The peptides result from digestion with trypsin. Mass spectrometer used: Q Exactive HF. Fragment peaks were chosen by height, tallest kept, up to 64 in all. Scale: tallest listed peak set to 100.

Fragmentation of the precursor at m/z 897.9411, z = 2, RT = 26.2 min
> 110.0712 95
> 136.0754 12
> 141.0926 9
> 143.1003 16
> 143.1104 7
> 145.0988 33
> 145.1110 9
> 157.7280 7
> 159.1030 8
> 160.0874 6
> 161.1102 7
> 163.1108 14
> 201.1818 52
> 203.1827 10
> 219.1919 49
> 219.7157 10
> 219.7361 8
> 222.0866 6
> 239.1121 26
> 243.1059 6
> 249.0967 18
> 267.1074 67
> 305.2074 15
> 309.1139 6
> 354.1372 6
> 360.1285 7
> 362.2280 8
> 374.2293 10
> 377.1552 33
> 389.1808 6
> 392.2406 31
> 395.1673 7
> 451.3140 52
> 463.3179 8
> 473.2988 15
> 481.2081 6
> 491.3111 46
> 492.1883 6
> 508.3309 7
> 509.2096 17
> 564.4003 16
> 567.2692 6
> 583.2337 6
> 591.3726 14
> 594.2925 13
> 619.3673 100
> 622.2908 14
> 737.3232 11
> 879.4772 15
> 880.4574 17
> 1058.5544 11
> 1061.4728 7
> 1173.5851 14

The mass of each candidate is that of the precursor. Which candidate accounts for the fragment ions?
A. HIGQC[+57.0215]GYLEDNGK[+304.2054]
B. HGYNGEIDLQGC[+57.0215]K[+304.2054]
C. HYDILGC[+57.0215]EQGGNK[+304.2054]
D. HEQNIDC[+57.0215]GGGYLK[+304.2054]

HEQNIDC[+57.0215]GGGYLK[+304.2054], listed as D. In terms of matched b and y ions, the counts are 2 for A, 1 for B, 1 for C and 9 for D.

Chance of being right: 99%
Labelled peaks: [(110.0712, "imm. H"), (136.0754, "imm. Y"), (239.1121, "a2"), (249.0967, "b2-H2O"), (267.1074, "b2"), (377.1552, "b3-H2O"), (395.1673, "b3"), (451.3140, "y1"), (492.1883, "b4-NH3"), (509.2096, "b4"), (564.4003, "y2"), (622.2908, "b5"), (737.3232, "b6"), (1058.5544, "y7"), (1173.5851, "y8")]